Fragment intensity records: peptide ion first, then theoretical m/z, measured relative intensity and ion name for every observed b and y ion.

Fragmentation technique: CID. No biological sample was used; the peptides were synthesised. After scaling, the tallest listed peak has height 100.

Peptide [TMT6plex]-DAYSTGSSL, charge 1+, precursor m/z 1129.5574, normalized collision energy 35
345.197 27 b1
416.234 33 b2
551.267 25 y6
579.298 84 b3
666.330 62 b4
714.330 2 y7
767.377 50 b5
785.368 4 y8
824.399 51 b6
911.431 100 b7
998.463 70 b8

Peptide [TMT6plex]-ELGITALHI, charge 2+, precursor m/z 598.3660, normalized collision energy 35
269.161 28 y2
359.213 2 b1
382.245 4 y3
453.282 3 y4
472.297 3 b2
529.318 3 b3
532.819 72 b8^2+
554.330 9 y5
642.402 6 b4
743.450 8 b5
814.487 32 b6
837.519 1 y8
927.571 100 b7

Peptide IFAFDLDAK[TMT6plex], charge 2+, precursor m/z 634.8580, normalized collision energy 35
261.160 6 b2
332.197 28 b3
338.216 3 y4^2+
376.276 92 y1
447.313 50 y2
469.263 7 y6^2+
479.265 8 b4
504.782 31 y7^2+
562.340 100 y3
594.292 44 b5
675.424 26 y4
707.376 45 b6
790.451 24 y5
822.403 20 b7
893.440 36 b8
937.519 25 y6
1008.556 19 y7
1155.625 3 y8

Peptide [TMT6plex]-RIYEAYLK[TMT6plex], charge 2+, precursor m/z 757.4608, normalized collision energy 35
376.276 65 y1
386.271 19 b1
489.360 23 y2
499.355 12 b2
569.827 4 b7^2+
652.423 23 y3
662.419 4 b3
723.460 100 y4
791.461 65 b4
852.503 8 y5
862.498 8 b5
1015.566 23 y6
1025.562 15 b6
1128.650 42 y7
1138.646 42 b7

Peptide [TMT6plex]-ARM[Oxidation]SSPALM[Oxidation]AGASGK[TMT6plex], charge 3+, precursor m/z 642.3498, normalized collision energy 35
376.276 12 y1
433.297 62 y2
473.753 12 b7^2+
520.329 100 y3
530.295 38 b8^2+
591.366 50 y4
603.812 88 b9^2+
604.344 75 b3
648.388 88 y5
667.842 50 b11^2+
703.360 75 b12^2+
719.425 75 y6
746.876 25 b13^2+
866.460 12 y7